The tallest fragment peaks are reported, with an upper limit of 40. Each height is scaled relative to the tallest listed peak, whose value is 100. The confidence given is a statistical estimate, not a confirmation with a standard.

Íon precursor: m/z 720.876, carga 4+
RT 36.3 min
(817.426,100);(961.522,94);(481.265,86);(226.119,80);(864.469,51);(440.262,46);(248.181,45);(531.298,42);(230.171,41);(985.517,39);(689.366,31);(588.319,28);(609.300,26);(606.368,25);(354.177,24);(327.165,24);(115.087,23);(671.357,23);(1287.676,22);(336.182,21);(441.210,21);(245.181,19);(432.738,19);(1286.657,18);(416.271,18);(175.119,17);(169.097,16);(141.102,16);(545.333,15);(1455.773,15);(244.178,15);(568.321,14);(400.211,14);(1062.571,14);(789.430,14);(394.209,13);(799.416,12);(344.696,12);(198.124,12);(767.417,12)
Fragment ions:
y1 175.119
y4 440.262
y5 568.321
y7 767.417
y8 864.469
y8++ 432.738
y9 961.522
y9++ 481.265
y10 1062.571
y12 1287.676
y14 1455.773
b2 416.271
b3 531.298
b4 588.319
b5 689.366
b6 817.426
b8 985.517
b5-H2O 671.357
b6-H2O 799.416
a6 789.430
internal-PA-CO 141.102
internal-PA 169.097
internal-QP-CO 198.124
internal-QP 226.119
internal-TQP 327.165
internal-PQQ 354.177
internal-QPAP 394.209
internal-PQQS 441.210
internal-PAPQQS 609.300
cleaved tag 230.171
Putative IDs:
* [+229.1629]-SVDGTQPAPQQSPAPQTPPAQQPPAR | almost certain, 99%
PTMs: a TMT 6/10/11-plex tag on the N-terminus
Explained intensity: 82%
Backbone bonds with an ion: 15 of 25
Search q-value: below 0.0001
Measured neutral mass: 2879.475 Da
Order taken from the database: S1-V2, P7-A8, P9-S12, P13-A14, P15-Q16, A20-Q21, P23-A25

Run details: The sample material stems from Synechococcus elongatus PCC 7942 = FACHB-805. Recorded for this sample: strain: PCC 7942; method: TMT labelling, nanoLC-MS/MS Q Exactive HF-X, HCD DDA; mixed conditions: uninduced, 2 h induced, 4 h induced degron system (3 replicates each). Proteins were subjected to digestion with trypsin.